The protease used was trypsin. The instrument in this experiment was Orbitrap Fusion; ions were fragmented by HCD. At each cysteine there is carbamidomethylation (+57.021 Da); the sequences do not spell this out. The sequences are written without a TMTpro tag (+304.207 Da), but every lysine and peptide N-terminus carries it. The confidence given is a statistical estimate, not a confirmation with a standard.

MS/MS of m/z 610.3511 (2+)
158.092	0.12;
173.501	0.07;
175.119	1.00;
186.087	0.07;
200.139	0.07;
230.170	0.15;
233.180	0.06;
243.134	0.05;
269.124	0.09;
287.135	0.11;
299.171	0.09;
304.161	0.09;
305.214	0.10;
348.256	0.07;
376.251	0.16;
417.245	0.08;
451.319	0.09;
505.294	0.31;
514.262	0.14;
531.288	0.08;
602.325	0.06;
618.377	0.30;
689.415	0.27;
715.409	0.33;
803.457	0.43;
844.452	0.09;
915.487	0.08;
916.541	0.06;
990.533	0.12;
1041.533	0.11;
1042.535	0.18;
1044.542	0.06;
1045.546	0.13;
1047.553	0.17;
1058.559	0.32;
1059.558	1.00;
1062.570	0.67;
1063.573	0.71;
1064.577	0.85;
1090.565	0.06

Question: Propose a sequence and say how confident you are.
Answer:
1. AELANIER (almost certain, 99%)

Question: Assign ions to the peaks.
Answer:
mz,ion
175.119,y1
803.457,b5
715.409,y6
505.294,b2
618.377,b3
689.415,b4
376.251,b1
514.262,y4-NH3
158.092,y1-NH3
287.135,y2-NH3
305.214,intact tag
304.161,y2
299.171,internal LAN
844.452,y7
417.245,y3
531.288,y4
348.256,a1
186.087,internal AN
602.325,y5
916.541,b6
243.134,internal EL

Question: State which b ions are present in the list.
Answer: b1, b2, b3, b4, b5 and b6.

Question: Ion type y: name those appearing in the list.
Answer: y1, y2, y3, y4, y5, y6 and y7.

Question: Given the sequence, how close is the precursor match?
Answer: That is an error of -1.3 ppm, since the calculated m/z is 610.3519.

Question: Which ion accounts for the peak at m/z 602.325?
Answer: The ion at m/z 602.325 is y5, corresponding to the last 5 residues (ANIER), charge 1+.